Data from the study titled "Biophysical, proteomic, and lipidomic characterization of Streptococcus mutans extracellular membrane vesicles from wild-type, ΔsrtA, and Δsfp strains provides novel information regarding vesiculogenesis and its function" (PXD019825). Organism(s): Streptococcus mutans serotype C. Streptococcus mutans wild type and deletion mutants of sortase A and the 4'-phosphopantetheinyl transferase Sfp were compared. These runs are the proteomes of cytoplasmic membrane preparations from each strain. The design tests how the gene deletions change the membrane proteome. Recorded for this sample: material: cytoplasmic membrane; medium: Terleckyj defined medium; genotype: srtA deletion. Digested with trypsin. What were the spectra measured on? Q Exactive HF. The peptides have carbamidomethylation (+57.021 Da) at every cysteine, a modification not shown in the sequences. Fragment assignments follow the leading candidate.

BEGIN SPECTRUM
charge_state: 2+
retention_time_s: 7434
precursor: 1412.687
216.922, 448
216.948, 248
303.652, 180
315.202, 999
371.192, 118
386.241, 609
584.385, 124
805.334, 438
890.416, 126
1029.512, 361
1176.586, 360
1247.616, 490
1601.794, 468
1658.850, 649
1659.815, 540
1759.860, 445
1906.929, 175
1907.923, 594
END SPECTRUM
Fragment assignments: 315.20 y3; 371.19 b4; 386.24 y4; 584.39 y6; 805.33 b8; 1029.51 y10; 1176.59 y11; 1247.62 y12; 1601.79 y16; 1658.85 y17; 1759.86 y18; 1906.93 y19
Leading candidate: AGLEGFDDIFTGPSAVAFSNEDVVAPAK (0.90)
Modifications: none
Elemental formula: C127H190N30O43
Backbone bonds with an ion: 12 of 27
From protein: Large ribosomal subunit protein uL10 (rplJ, Q8DUH2)
Neutral mass: 2823.359 Da